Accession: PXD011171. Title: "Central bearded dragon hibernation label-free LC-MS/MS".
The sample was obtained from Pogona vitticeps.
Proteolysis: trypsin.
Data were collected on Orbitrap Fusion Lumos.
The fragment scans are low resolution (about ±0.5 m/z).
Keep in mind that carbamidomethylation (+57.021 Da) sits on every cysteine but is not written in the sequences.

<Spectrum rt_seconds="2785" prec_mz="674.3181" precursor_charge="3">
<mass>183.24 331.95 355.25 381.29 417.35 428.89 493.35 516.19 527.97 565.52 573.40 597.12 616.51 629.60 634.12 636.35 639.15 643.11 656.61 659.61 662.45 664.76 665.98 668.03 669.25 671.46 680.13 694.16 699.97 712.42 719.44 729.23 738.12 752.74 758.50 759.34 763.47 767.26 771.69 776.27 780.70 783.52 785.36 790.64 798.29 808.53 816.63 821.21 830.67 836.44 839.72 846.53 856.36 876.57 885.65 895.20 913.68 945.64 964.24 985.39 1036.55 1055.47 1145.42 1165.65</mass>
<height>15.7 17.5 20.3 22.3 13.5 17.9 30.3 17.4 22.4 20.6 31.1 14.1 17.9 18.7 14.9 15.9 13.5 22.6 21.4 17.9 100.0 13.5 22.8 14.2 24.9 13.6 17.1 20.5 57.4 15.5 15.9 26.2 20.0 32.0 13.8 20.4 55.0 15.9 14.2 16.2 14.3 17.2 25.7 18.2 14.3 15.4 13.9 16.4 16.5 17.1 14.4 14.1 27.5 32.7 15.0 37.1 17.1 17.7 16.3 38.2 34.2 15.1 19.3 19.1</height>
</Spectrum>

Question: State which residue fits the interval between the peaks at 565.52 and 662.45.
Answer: Observed difference: 96.93. Matching residue: proline (P). Residue mass: 97.05.

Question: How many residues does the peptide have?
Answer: Residues: 17.

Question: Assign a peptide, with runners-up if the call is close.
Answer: KHNNCMAECLTPAIYAK (prob. 0.99)

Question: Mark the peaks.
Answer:
m/z 331.95: y6^2+
m/z 381.29: y3
m/z 428.89: b7^2+
m/z 493.35: b8^2+
m/z 565.52: y5
m/z 573.40: b9^2+
m/z 636.35: b5-18
m/z 662.45: y6
m/z 671.46: b11-18^2+
m/z 763.47: y7
m/z 785.36: b6
m/z 821.21: b14^2+ or y14^2+
m/z 856.36: b7
m/z 876.57: y8
m/z 985.39: b8
m/z 1036.55: y9
m/z 1145.42: b9
m/z 1165.65: y10

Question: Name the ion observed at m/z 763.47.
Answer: What appears at m/z 763.47 is y7, namely the last 7 residues (TPAIYAK), charge 1+.

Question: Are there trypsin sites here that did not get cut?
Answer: Missed cleavages: 1; C-terminal to K1.